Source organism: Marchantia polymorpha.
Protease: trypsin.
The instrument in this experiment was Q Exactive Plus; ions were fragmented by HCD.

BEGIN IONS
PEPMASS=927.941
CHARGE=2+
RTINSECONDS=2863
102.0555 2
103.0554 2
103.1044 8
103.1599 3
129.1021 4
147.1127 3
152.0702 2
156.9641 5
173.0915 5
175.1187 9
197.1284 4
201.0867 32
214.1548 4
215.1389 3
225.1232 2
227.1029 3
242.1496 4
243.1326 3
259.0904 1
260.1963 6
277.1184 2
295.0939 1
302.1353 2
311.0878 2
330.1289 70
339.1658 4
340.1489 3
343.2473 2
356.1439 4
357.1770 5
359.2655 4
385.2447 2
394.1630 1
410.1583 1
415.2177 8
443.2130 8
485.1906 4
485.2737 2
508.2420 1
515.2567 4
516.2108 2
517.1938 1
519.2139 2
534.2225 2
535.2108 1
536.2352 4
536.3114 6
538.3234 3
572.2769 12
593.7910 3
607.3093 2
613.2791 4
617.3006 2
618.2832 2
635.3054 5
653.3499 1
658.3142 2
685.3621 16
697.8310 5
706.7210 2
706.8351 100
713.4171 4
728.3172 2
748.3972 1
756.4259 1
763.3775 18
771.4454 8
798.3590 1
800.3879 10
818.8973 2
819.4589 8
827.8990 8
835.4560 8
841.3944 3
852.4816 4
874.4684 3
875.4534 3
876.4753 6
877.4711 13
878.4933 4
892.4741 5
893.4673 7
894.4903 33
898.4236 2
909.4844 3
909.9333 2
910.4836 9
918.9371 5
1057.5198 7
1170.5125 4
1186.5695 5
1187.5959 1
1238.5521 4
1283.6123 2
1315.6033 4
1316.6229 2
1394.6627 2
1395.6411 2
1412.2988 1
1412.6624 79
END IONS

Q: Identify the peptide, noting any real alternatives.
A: AEEIPEEEKDLGPQDR, 99%

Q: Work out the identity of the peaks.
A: 102.06 -> imm. E, 173.09 -> a2, 175.12 -> y1, 201.09 -> b2, 215.14 -> int. EI-CO, 225.12 -> int. EI-H2O, 227.10 -> int. PE, 243.13 -> int. EI, 259.09 -> int. EE, 302.14 -> a3, 330.13 -> b3, 356.14 -> int. PEE, 415.22 -> a4, 443.21 -> b4, 485.19 -> int. PEEE, 515.26 -> y4, 572.28 -> y5, 593.79 -> y10^2+, 613.28 -> int. PEEEK, 658.31 -> y11^2+, 685.36 -> y6, 697.83 -> y12-H2O^2+, 706.84 -> y12^2+, 763.38 -> y13^2+, 800.39 -> y7, 818.90 -> y14-H2O^2+, 827.90 -> y14^2+, 918.94 -> parent-H2O^2+, 1057.52 -> y9, 1170.51 -> b10, 1186.57 -> y10, 1315.60 -> y11, 1394.66 -> y12-H2O, 1395.64 -> y12-NH3, 1412.66 -> y12

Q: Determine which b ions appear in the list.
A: b2, b3, b4 and b10.

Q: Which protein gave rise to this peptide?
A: ubiquitinyl hydrolase 1 (AXG93_2334s1170, A0A176W5H6), residues 995 to 1010; number of other genes with the same peptide: 1.

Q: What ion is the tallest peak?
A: That peak, m/z 706.8351, is y12^2+: the last 12 residues (PEEEKDLGPQDR), charge 2+.

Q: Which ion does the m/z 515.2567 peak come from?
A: The signal at m/z 515.2567 corresponds to y4, namely the last 4 residues (PQDR), charge 1+.